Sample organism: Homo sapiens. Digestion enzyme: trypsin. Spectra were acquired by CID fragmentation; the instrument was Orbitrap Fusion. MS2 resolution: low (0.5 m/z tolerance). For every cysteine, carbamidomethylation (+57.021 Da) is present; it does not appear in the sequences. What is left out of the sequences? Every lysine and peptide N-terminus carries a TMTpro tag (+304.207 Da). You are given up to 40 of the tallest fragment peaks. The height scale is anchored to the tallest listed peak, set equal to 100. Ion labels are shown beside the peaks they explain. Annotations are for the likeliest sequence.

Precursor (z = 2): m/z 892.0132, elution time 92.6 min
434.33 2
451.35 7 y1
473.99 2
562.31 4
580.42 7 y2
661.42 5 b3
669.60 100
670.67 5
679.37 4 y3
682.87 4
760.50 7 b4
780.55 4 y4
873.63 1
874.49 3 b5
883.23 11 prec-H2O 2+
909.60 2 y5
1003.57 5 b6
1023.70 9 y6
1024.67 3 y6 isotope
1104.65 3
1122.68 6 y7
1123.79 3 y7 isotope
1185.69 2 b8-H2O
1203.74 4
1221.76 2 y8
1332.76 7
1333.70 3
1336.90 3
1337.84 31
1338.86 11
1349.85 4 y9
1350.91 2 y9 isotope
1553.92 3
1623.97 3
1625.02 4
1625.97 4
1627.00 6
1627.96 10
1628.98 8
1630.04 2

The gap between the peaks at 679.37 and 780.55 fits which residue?
Between the peaks lies a gap of 101.18, matching threonine (T), for which the residue mass is 101.05.

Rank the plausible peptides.
EQVVNETVEK (very high)

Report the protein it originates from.
Next to BRCA1 gene 1 protein (NBR1, Q14596), residues 163 to 172.

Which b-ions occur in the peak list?
b3, b4, b5 and b6.